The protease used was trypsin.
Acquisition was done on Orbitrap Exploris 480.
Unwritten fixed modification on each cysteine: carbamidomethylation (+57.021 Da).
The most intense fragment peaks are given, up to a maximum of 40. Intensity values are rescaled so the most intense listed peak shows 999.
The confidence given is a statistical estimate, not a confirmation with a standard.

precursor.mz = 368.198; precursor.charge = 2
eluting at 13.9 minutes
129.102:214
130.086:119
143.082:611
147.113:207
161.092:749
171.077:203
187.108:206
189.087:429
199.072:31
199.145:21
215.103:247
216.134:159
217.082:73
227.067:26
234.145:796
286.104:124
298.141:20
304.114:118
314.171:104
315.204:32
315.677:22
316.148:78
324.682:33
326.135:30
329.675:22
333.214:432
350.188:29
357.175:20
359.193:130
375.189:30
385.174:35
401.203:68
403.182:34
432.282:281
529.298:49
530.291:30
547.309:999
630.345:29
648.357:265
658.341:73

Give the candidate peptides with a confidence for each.
1. STDVVSK: confident, 99%

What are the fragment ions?
129.102 = y1-H2O, 130.086 = y1-NH3, 147.113 = y1, 161.092 = a2, 171.077 = b2-H2O, 187.108 = int(VS), 189.087 = b2, 199.072 = int(TD-H2O), 199.145 = int(VV), 215.103 = int(DV), 216.134 = y2-H2O, 217.082 = int(TD), 234.145 = y2, 286.104 = b3-H2O, 298.141 = int(TDV-H2O), 304.114 = b3, 314.171 = int(DVV), 315.204 = y3-H2O, 315.677 = y6-H2O++, 316.148 = int(TDV), 324.682 = y6++, 333.214 = y3, 359.193 = precursor-H2O++, 375.189 = a4, 385.174 = b4-H2O, 401.203 = int(DVVS), 403.182 = b4, 432.282 = y4, 529.298 = y5-H2O, 547.309 = y5, 630.345 = y6-H2O, 648.357 = y6

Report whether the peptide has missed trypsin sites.
Missed sites: 0.

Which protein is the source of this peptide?
Fibrinogen C-terminal domain-containing protein (fga, A0A8C4DM08), residues 95 to 101.